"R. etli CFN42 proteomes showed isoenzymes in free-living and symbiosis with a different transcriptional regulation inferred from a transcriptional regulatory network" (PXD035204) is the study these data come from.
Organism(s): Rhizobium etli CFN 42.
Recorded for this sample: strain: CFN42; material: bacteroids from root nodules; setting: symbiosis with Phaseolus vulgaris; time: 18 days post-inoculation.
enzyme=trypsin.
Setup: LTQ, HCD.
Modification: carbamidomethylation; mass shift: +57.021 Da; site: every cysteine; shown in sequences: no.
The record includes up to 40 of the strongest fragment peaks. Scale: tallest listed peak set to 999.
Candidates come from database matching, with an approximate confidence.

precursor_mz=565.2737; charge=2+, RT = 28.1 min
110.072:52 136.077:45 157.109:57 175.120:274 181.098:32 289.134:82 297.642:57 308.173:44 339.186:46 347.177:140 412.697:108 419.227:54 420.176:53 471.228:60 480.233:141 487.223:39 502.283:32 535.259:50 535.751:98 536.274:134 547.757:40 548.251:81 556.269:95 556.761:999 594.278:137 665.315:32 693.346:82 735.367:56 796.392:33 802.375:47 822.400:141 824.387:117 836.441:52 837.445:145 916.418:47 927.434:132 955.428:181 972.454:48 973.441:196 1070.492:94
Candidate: RGNHEVMMR
Confidence: 99%
Calculated monoisotopic mass: 1128.5281 Da
Explained intensity: 71%
Bonds covered: 8 of 8
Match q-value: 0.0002
Protein match: Aconitate hydratase (acnA, Q2K397)
Position in protein: 713-721
Protein's organism: Rhizobium etli
Order taken from the database: none
Marked peaks: y1 175.120, y4 536.274, y5 665.315, y6 802.375, y7 916.418, y8 973.441, y8(2+) 487.223, b5 594.278, b5(2+) 297.642, b6 693.346, b6(2+) 347.177, b7 824.387, b7(2+) 412.697, b8 955.428, y1-H2O 157.109, y2-NH3 289.134, y3-NH3 420.176, a7 796.392, a8 927.434, precursor-H2O(2+) 556.269, precursor-NH3(2+) 556.761, immonium H 110.072